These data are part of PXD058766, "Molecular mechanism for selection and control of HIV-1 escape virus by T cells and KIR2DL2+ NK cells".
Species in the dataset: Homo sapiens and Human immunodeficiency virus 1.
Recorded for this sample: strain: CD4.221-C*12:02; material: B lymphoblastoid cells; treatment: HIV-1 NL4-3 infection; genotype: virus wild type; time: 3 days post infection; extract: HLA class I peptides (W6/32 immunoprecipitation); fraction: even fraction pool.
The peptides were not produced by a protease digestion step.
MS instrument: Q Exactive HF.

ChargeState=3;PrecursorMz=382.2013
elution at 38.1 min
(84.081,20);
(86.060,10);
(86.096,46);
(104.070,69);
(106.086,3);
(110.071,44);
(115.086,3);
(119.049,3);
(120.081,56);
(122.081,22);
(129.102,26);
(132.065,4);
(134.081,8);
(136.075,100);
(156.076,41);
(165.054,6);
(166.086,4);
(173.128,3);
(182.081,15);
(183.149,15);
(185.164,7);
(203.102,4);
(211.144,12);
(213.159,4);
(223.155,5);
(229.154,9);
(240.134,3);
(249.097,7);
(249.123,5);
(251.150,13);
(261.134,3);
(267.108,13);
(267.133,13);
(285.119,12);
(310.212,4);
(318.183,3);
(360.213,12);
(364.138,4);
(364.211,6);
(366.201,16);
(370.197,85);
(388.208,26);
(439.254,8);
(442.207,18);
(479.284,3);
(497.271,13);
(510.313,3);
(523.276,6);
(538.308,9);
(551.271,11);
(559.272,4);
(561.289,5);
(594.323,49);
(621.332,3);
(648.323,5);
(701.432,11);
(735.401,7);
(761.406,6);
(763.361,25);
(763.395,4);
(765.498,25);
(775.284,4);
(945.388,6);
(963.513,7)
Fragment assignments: imm Y = 136.075 | b3-H2O+ = 370.197 | y5+ = 594.323 | imm L/I = 86.096 | imm H = 110.071 | y1+ = 156.076 | b3+ = 388.208 | PL-CO internal = 183.149 | b2+ = 251.150 | y4+ = 497.271 | y2-H2O+ = 267.108 | b4-H2O++ = 267.133 | y2+ = 285.119 | a3+ = 360.213 | PL internal = 211.144 | b4+ = 551.271 | PLVE internal = 439.254 | LV-CO internal = 185.164 | b6+ = 761.406 | a4+ = 523.276 | b5+ = 648.323 | a2+ = 223.155 | LV internal = 213.159 | PLV internal = 310.212 | y4-H2O++ = 240.134
Sequence: HIHYPLVEH (very strong)
Modifications: none | Chemical formula: C54H77N15O13 | Calculated mass: 1143.5825 Da | Precursor mass error: -0.4 ppm | Share of listed intensity explained: 56% | Taxon: Homo sapiens | Measured neutral mass: 1143.582 Da | Order taken from the database: H1-I2